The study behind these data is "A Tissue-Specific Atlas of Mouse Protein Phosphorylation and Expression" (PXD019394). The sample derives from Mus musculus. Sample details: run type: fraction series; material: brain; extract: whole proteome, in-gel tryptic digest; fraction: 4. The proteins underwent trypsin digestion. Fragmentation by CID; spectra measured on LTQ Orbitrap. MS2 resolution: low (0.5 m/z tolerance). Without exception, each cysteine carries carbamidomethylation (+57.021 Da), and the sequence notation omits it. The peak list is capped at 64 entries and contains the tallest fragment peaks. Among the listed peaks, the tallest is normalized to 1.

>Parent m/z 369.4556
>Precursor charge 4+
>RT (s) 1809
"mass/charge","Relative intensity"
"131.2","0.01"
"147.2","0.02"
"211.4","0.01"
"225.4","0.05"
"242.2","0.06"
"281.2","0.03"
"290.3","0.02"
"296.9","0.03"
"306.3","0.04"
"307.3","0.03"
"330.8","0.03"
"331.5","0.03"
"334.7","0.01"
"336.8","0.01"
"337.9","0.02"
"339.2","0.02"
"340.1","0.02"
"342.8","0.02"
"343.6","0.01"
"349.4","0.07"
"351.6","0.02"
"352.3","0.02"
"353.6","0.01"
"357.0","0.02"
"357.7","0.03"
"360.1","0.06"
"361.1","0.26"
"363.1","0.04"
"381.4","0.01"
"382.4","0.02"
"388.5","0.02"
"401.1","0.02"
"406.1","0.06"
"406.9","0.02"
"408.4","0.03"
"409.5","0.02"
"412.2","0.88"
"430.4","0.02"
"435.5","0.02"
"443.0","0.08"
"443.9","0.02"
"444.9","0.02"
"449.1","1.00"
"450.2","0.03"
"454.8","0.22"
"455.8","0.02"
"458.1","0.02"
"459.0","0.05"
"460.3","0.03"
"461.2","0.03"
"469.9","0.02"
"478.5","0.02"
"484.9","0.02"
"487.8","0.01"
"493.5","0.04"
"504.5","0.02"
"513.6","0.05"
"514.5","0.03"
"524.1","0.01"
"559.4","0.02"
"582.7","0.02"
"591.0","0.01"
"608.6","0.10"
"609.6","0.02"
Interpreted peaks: y1 = 147.2 | y4 = 430.4 | y5 = 559.4 | y8^2+ = 449.1 | y12^3+ = 454.8 | y11^3+ or y4-H2O = 412.2 | b11^2+ or y11-H2O^2+ = 608.6
First choice: LQAHETVHEVALK, 98%
Modifications: none
Elemental formula: C65H107N19O20
Explained intensity: 56%
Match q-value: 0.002
Organism: Mus musculus
Neutral mass: 1473.793 Da
Residues the ladder does not order: Q2-E5, T6-H8, V10-L12